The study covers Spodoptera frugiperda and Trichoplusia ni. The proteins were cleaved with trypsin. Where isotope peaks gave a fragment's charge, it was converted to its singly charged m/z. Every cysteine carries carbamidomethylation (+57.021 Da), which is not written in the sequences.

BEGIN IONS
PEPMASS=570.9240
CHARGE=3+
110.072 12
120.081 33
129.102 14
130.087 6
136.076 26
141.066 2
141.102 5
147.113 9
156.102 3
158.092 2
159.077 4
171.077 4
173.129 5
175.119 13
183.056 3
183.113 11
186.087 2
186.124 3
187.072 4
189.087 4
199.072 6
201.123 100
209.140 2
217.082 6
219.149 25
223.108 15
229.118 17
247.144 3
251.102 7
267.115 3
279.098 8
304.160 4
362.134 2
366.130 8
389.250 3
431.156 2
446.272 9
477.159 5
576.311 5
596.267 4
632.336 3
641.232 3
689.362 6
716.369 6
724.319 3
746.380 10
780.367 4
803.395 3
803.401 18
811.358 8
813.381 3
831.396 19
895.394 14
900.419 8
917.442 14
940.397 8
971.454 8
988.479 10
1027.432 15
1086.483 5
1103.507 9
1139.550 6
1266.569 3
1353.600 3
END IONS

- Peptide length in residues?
  18 amino acid residues.

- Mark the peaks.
  147.113 → y1
389.250 → y4
446.272 → y5
632.336 → y7
689.362 → y8
746.380 → y9
803.401 → y10
917.442 → y11
988.479 → y12
1103.507 → y13
1266.569 → y14
1353.600 → y15
229.118 → b2
129.102 → y1-H2O
130.087 → y1-NH3
900.419 → y11-NH3
971.454 → y12-NH3
1086.483 → y13-NH3
201.123 → a2
158.092 → int. AN-CO
159.077 → int. N[Deamidated]A-CO
186.087 → int. AN
186.124 → int. GK
187.072 → int. N[Deamidated]A
189.087 → int. ES-CO
199.072 → int. ES-H2O
217.082 → int. ES
223.108 → int. SY-CO
251.102 → int. SY
279.098 → int. YN[Deamidated]
366.130 → int. SYN[Deamidated]
136.076 → imm(Y)

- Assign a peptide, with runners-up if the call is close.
  DLESYN[Deamidated]ANGGGGEGGGKK (95%)

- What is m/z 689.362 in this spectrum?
  Ion y8 is the peak at m/z 689.362: the last 8 residues (GGEGGGKK), charge 1+.

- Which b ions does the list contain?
  b2.

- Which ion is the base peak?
  It is a2 at m/z 201.123: the first 2 residues (DL), charge 1+, minus CO.